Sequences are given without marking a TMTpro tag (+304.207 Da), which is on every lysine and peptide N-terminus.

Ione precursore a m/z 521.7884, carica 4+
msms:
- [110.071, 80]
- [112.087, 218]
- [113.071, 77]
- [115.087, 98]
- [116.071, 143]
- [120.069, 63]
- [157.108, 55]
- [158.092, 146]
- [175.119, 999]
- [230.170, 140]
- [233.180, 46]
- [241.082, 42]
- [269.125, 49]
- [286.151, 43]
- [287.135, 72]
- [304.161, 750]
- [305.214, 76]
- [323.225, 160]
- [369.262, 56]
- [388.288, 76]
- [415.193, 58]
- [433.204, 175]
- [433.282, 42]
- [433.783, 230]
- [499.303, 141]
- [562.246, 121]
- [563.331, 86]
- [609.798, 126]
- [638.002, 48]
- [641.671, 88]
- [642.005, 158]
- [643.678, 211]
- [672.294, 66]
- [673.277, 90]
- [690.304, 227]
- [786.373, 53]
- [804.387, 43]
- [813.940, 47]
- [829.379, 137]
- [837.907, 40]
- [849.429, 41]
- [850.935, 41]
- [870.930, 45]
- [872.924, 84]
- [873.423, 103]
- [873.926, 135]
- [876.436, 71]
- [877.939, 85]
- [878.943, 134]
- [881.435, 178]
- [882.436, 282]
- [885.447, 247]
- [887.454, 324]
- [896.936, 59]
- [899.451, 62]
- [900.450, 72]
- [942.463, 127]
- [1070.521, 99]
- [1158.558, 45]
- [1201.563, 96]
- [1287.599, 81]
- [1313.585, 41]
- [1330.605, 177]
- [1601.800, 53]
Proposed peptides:
1. KEMQLRQEEER (confidence 99%)
Mods: only the fixed ones
Formula: C75[13C]14H152N22[15N]4O28S
Theoretical neutral mass: 2083.1341 Da
Precursor error: -4.6 ppm
Share of listed intensity explained: 53%
Organism: Homo sapiens
Precursor neutral mass: 2083.124 Da
What each peak is:
| m/z | ion |
|---|---|
| 175.119 | y1 |
| 304.161 | y2 |
| 433.204 | y3 |
| 562.246 | y4 |
| 690.304 | y5 |
| 609.798 | y9++ |
| 369.262 | b1++ |
| 433.783 | b2++ |
| 499.303 | b3++ |
| 563.331 | b4++ |
| 157.108 | y1-H2O |
| 158.092 | y1-NH3 |
| 286.151 | y2-H2O |
| 287.135 | y2-NH3 |
| 415.193 | y3-H2O |
| 672.294 | y5-H2O |
| 673.277 | y5-NH3 |
| 829.379 | y6-NH3 |
| 942.463 | y7-NH3 |
| 1070.521 | y8-NH3 |
| 1201.563 | y9-NH3 |
| 1330.605 | y10-NH3 |
| 112.087 | Imm-R-NH3 |
| 305.214 | intact tag |

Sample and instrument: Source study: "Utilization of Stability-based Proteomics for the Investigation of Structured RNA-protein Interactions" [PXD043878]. Species of origin: Homo sapiens. Experimental condition: strain: LNCaP; material: nuclear lysate. Digestion protease: trypsin. The instrument in this experiment was Orbitrap Exploris 480; ions were fragmented by HCD.